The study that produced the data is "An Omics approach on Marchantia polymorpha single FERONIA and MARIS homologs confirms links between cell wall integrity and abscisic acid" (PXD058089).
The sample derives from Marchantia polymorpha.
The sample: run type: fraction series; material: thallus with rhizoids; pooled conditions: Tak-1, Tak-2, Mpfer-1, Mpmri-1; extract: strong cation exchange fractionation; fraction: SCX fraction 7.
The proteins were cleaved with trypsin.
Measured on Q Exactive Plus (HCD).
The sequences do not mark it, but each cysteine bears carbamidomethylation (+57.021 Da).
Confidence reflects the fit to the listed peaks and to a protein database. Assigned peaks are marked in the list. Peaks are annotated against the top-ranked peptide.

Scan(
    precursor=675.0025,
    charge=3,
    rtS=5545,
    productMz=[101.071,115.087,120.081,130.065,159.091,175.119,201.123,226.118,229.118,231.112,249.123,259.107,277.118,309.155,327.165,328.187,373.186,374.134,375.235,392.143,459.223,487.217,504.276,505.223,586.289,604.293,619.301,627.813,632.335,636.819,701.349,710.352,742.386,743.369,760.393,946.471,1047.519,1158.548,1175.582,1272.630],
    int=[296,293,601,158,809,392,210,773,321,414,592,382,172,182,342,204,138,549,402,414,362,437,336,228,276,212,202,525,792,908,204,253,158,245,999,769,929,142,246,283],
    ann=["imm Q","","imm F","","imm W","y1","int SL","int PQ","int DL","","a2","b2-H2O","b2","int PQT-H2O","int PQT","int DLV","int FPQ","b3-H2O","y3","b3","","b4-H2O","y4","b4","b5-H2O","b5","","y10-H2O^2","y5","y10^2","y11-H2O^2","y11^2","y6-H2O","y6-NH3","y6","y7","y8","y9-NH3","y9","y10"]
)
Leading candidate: EFDLVFPQTWQQESLR
Est. probability: 99%
Also possible: -
Formula: C93H135N23O28
Monoisotopic mass: 2021.9847 Da
Precursor error: +0.5 ppm
Share of listed intensity explained: 91%
Backbone bonds with an ion: 13 of 15
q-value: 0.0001
Measured neutral mass: 2021.986 Da